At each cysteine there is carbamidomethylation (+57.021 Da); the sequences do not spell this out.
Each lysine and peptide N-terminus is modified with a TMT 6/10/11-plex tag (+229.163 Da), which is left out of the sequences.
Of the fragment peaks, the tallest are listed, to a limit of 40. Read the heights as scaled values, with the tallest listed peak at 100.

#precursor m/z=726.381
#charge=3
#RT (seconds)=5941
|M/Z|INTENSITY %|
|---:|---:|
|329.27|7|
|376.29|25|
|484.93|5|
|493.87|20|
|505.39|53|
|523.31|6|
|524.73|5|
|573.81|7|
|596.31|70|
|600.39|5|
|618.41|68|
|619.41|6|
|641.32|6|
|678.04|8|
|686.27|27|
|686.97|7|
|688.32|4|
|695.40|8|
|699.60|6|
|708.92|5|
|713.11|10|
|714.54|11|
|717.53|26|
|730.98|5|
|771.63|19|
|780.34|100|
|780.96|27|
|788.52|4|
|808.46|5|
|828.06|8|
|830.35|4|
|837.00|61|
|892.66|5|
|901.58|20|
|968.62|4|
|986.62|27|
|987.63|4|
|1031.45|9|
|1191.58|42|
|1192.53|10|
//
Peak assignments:
mz,ion
329.27,b1
376.29,y1
484.93,y7-H2O++
493.87,y7++
505.39,y2
523.31,b3-H2O
573.81,y8++
596.31,b8++
600.39,y3-H2O
618.41,y3
619.41,y3 13C
686.27,b10-H2O++
695.40,b10++
717.53,y4
730.98,b11++
780.34,b12++
788.52,y5
828.06,b13-H2O++
837.00,b13++
892.66,b14-H2O++
901.58,b14++
968.62,y7-H2O
986.62,y7
987.63,y7 13C
1031.45,b7
1191.58,b8
1192.53,b8 13C
Top candidate: VPDFNDNCPTAVLEK (prob. 99%)
Mods: only the fixed ones
Monoisotopic mass: 2176.1240 Da
Intensity explained: 84%
Bonds covered: 8 of 14
Protein match: Desmoglein-3 (DSG3, P32926)
Protein's organism: Homo sapiens
Residues the ladder does not order: P2-N7, P9-T10

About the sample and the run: Sample: Homo sapiens. Conditions of this sample: fraction: 5. The sample was digested using trypsin. The instrument was Orbitrap Fusion Lumos, and the fragmentation method was CID. The fragment scans are low resolution (about ±0.5 m/z).